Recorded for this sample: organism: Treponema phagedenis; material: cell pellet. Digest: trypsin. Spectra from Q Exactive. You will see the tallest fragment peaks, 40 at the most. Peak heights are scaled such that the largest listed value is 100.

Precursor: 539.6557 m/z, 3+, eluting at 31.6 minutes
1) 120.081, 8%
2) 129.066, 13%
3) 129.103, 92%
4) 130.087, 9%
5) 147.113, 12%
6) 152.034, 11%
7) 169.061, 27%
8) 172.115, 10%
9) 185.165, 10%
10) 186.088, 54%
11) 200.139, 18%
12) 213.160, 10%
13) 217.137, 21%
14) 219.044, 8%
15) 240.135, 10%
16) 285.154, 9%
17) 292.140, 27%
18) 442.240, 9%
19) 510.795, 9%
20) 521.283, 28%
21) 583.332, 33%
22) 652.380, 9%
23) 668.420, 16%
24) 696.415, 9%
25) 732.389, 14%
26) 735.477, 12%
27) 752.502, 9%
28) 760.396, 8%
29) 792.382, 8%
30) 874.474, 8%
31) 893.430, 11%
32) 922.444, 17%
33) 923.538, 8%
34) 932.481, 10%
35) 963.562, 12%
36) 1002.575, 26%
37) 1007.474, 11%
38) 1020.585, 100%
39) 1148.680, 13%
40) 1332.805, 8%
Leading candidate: GQVLAKPGTILPH[Carbamidomethyl]TK, likely, 75%; or other, unlikely, 25%
Precursor neutral mass: 1615.945 Da
Assigned peaks: 129.103 [y1-H2O]; 130.087 [y1-NH3]; 147.113 [y1]; 169.061 [b2-NH3]; 185.165 [int(VL-CO)]; 186.088 [b2]; 200.139 [int(AK)]; 213.160 [int(VL)]; 285.154 [b3]; 292.140 [int(PH[Carbamidomethyl])]; 442.240 [y3]; 510.795 [y9++]; 521.283 [y4-H2O]; 652.380 [y5]; 923.538 [y8]; 1002.575 [y9-H2O]; 1020.585 [y9]; 1148.680 [y10]; 1332.805 [y12]